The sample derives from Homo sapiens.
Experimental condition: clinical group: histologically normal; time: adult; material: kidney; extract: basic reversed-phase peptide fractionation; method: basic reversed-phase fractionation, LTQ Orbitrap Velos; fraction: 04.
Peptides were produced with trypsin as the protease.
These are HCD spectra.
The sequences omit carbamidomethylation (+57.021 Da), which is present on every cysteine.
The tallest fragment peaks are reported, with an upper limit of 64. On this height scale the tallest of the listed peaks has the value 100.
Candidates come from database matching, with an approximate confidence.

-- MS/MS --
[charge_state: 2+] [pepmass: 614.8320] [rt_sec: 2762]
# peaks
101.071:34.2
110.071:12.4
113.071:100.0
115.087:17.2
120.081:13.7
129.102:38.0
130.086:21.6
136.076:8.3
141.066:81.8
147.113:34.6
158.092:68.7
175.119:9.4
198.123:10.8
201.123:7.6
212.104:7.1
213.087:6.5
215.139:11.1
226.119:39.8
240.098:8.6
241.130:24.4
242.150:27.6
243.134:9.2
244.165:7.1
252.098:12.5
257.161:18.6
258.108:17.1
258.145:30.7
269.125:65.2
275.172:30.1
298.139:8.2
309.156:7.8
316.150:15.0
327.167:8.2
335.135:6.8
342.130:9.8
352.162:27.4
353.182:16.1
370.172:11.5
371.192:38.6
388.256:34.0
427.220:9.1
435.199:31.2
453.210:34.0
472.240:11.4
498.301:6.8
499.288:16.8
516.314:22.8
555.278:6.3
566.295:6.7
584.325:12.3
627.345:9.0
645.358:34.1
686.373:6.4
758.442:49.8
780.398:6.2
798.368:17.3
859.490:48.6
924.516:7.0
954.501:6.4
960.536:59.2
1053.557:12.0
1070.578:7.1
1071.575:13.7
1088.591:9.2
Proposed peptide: [Carbamyl]-PQTTLEQLQK - 0.99
Calculated mass: 1227.6459 Da | Share of listed intensity explained: 73% | Protein: 3-ketoacyl-CoA thiolase, mitochondrial (ACAA2, P42765) | Species: Homo sapiens | Precursor neutral mass: 1227.649 Da | Residues the ladder does not order: none
Ions assigned:
147.113	y1
275.172	y2
388.256	y3
516.314	y4
645.358	y5
758.442	y6
859.490	y7
960.536	y8
1088.591	y9
141.066	b1
269.125	b2
370.172	b3
129.102	y1-H2O
130.086	y1-NH3
257.161	y2-H2O
258.145	y2-NH3
498.301	y4-H2O
499.288	y4-NH3
627.345	y5-H2O
1070.578	y9-H2O
1071.575	y9-NH3
252.098	b2-NH3
352.162	b3-H2O
453.210	b4-H2O
566.295	b5-H2O
113.071	a1
241.130	a2
215.139	int(TL)
240.098	int(EQ-H2O)
242.150	int(QL)
243.134	int(LE)
258.108	int(EQ)
353.182	int(LEQ-H2O)
371.192	int(LEQ)
472.240	int(TLEQ)
101.071	imm Q